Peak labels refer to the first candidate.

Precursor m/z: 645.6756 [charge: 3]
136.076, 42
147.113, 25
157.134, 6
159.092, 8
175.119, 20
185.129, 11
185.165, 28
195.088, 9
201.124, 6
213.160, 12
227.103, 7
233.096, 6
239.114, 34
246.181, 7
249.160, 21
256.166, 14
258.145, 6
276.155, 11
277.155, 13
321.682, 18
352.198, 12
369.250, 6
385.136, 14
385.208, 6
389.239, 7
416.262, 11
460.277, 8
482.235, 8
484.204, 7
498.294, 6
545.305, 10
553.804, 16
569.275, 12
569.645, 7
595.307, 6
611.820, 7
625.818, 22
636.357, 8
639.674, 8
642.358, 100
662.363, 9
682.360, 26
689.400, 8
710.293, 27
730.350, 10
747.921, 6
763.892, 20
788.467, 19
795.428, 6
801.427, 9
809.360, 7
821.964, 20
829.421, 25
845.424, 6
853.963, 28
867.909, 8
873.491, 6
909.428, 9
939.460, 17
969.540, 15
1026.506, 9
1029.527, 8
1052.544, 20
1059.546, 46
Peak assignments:
136.08  immonium Y
147.11  y_1
246.18  y_2
553.80  y_9²⁺
569.28  b_10²⁺
625.82  b_11²⁺
639.67  p-H2O³⁺
682.36  b_12²⁺
730.35  b_6
763.89  b_13²⁺
801.43  a_7
829.42  b_7
845.42  b_14²⁺
969.54  y_8
Leading candidate: [Acetyl]-ERPAYAVHGNILYYVK
Probability correct: 30%
Other contenders: none close

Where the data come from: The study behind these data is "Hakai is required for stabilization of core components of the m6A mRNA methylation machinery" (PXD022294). The biological material was derived from Drosophila melanogaster. Experimental condition: strain: S2R+; material: cells; genotype: control knockdown (lacZ dsRNA). The protein sample was treated with trypsin for digestion. How were the spectra acquired? On Q Exactive Plus, using HCD.